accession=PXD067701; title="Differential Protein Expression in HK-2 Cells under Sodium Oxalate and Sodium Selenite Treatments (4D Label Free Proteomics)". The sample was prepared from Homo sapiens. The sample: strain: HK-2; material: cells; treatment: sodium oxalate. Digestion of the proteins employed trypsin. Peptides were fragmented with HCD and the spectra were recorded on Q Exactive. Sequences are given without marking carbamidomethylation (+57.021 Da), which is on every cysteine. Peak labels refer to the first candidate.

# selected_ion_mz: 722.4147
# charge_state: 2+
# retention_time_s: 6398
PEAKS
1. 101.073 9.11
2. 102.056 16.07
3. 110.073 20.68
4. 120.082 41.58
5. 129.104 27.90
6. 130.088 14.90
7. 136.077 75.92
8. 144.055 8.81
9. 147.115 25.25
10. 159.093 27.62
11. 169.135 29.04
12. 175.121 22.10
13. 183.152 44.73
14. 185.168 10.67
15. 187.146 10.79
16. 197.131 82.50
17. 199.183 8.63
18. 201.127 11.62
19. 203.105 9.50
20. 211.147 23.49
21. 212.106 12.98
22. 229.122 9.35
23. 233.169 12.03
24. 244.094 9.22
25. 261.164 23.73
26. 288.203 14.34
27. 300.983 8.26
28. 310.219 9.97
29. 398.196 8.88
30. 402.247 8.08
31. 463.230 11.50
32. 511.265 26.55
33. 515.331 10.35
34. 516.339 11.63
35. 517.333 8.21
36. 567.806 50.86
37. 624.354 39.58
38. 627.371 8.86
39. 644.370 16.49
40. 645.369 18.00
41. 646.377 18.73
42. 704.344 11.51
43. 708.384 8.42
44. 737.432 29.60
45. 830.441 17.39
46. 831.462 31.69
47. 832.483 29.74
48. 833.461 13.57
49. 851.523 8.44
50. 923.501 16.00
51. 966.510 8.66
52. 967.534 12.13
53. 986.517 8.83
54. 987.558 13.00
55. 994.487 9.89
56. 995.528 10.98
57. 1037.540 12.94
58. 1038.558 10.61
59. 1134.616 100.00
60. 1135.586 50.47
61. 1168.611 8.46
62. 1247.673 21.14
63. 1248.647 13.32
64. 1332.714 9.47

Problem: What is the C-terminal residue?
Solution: Lysine [K].

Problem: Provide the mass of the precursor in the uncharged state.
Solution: 1442.815 Da = 2 × (m/z − 1.00728).

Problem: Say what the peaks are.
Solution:
  147.115 y1+ +K
  511.265 y4+ +NSY
  737.432 y6+ +LI
  923.501 y7+ +W
  1037.540 y8+ +N
  567.806 y9++ +P
  1247.673 y10+ +L
  624.354 y10++
  197.131 b2+ +VP
  310.219 b3+ +L
  1134.616 b10+
  129.104 y1-H2O+
  130.088 y1-NH3+
  169.135 a2+
  136.077 immonium Y
  159.093 immonium W

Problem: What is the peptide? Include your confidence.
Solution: {"VPLPNWLINSYK": "99%"}

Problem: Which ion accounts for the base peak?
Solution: m/z 1134.616 is identified as b10+, representing the first 10 residues (VPLPNWLINS), charge 1+.

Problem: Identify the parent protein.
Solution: Nuclear pore complex protein Nup160 (NUP160, Q12769), residues 1319 to 1330.